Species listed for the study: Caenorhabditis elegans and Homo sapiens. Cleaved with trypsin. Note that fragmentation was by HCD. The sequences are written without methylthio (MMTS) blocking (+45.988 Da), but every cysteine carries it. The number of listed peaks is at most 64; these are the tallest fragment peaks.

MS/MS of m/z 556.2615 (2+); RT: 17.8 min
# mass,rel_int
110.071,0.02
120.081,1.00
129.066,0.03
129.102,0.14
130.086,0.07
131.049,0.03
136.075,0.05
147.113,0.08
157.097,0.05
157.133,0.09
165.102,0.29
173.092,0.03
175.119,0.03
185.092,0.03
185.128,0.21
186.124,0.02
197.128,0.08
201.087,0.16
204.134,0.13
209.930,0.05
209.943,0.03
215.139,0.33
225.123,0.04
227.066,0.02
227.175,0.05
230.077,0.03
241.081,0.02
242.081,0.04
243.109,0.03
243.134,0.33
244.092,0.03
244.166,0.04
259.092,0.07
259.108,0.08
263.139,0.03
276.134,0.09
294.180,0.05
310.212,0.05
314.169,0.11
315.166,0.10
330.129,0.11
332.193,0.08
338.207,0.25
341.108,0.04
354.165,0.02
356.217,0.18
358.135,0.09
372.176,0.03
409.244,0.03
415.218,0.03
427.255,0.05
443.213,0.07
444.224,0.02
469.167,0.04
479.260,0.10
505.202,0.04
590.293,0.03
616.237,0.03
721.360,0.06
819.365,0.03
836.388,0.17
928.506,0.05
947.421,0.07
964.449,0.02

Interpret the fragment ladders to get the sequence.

Precursor m/z 556.2615 at 2+ works out to 1110.508 Da neutral mass.

y series, C-terminal residue first, counted from water plus a proton (19.018):
y1 147.113: +128.095 = K
y2 204.134: +57.021 = G
y3 332.193: +128.059 = Q
y4 479.260: +147.067 = F
y6 721.360: +242.100 = a gap, perhaps N + Q
y7 836.388: +115.028 = D
y8 964.449: +128.061 = Q
Last y ion to whole peptide (MH+): 147.07 = F

b fragments, read from the N-terminus, starting with one proton (1.007):
b2 276.134: +275.127 = a gap, perhaps F + Q, or K + M(+15.99)
b4 505.202: +229.068 = a gap, perhaps D + N

Given the precursor mass, the b ion at 505.202 and the y ion at 721.360 break bonds that are 114.04 apart: N
Given the precursor mass, the b ion at 505.202 and the y ion at 479.260 break bonds that are 128.06 apart: Q

The peptide assignment is FQDNQFQGK, for which the calculated mass is 1110.509 Da.

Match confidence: high
Matched peaks: imm. F (120.081), y1-H2O (129.102), y1-NH3 (130.086), y1 (147.113), y2-H2O (186.124), y2 (204.134), b2-NH3 (259.108), b2 (276.134), y3-NH3 (315.166), y3 (332.193), int. QDN (358.135), y4 (479.260), b4 (505.202), y5-NH3 (590.293), b5-NH3 (616.237), y6 (721.360), y7-NH3 (819.365), y7 (836.388), y8-NH3 (947.421), y8 (964.449)